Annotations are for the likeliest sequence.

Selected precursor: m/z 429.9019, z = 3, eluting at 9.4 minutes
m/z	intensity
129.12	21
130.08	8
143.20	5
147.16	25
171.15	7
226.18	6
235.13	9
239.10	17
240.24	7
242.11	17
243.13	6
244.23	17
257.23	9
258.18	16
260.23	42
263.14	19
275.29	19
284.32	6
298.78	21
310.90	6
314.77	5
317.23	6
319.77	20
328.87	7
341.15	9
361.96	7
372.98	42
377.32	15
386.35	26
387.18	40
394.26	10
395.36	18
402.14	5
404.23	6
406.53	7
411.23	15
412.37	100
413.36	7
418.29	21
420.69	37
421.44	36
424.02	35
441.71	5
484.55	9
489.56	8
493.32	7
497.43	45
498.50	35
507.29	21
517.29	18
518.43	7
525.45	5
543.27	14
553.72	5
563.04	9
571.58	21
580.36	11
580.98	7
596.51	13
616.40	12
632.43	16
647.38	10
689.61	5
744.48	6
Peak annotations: 147.16: y1 +K, 275.29: y2 +Q, 404.23: y3 +E, 517.29: y4 +I, 632.43: y5 +D, 372.98: y6++ +L, 543.27: b4, 328.87: b5++ +L, 386.35: b6++ +D, 507.29: b8++ +IE, 129.12: y1-H2O, 257.23: y2-H2O, 319.77: b5-H2O++, 377.32: b6-H2O++, 387.18: a3 or y9+++, 424.02: p-H2O+++, 518.43: y4 isotope
Potential peptides:
- EREKLDIEQK	99%
Modifications: none; Formula: C54H94N16O20; Explained intensity: 33%; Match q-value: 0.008; Residues whose order the peaks leave open: E1-K4

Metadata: Species of origin: Magallana gigas. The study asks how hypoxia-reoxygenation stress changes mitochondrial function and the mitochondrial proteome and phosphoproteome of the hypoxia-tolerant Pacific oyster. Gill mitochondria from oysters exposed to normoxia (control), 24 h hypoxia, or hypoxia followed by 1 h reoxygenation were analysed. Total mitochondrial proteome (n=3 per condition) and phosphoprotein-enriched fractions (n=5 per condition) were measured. Sample conditions: material: gill mitochondria. Digest: trypsin. Peptides were fragmented with CID. Fragment masses are of low resolution, good to about 0.5 m/z.